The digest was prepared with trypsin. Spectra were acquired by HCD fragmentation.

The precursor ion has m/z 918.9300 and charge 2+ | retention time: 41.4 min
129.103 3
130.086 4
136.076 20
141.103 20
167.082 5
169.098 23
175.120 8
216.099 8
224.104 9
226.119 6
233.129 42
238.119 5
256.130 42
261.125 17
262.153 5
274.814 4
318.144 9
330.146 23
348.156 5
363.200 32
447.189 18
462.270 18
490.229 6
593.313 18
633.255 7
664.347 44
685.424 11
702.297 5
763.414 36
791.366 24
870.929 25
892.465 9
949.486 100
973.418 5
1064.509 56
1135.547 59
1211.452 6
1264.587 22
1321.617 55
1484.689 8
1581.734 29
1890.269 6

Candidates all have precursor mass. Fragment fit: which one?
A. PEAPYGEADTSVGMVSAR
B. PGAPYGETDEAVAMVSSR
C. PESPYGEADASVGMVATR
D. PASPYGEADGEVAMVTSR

D fits best. For the b and y ions, the match counts are 1 for A, 5 for B, 1 for C and 18 for D.

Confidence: 0.99
Annotation: 136.076: imm. Y | 141.103: a2+ | 169.098: b2+ | 175.120: y1+ | 233.129: int. PY-CO | 238.119: b3-H2O+ | 256.130: b3+ | 261.125: int. PY | 262.153: y2+ | 318.144: int. PYG | 330.146: int. SPY-H2O | 348.156: int. SPY | 363.200: y3+ | 447.189: int. PYGE | 462.270: y4+ | 593.313: y5+ | 633.255: int. PYGEAD | 664.347: y6+ | 763.414: y7+ | 791.366: y15++ | 892.465: y8+ | 949.486: y9+ | 1064.509: y10+ | 1135.547: y11+ | 1264.587: y12+ | 1321.617: y13+ | 1484.689: y14+ | 1581.734: y15+